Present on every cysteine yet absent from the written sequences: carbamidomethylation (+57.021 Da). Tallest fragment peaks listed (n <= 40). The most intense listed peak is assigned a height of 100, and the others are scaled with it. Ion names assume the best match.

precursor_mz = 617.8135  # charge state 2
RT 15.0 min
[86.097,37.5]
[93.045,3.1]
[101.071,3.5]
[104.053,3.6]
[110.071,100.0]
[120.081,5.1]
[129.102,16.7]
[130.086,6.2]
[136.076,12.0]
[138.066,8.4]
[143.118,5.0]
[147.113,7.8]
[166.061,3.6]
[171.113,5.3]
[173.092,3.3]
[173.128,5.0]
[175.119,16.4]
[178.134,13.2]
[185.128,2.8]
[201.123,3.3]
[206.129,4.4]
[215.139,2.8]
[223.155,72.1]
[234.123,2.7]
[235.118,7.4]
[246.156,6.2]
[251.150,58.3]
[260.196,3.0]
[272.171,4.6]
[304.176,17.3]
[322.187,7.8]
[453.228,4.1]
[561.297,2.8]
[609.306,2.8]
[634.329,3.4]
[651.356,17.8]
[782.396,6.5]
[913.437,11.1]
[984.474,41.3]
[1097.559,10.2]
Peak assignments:
| m/z | ion |
|---|---|
| 110.07 | immonium H |
| 223.16 | a_2 |
| 251.15 | b_2 |
| 984.47 | y_8 |
| 86.10 | immonium L/I |
| 651.36 | y_5 |
| 304.18 | b_3-H2O |
| 175.12 | y_1 |
| 913.44 | y_7 |
| 1097.56 | y_9 |
| 322.19 | b_3 |
| 235.12 | PH internal |
| 782.40 | y_6 |
| 453.23 | b_4 |
| 104.05 | immonium M |
| 634.33 | y_5-NH3 |
| 185.13 | LA internal |
Candidates:
  HLAMMPHLER (very strong)
Molecular formula: C53H87N17O13S2
Monoisotopic mass: 1233.6111 Da
Matched intensity: 76%
Bond coverage: 6 of 9
Observed mass: 1233.612 Da

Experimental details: For digestion, trypsin was used. Acquisition: HCD on Q Exactive.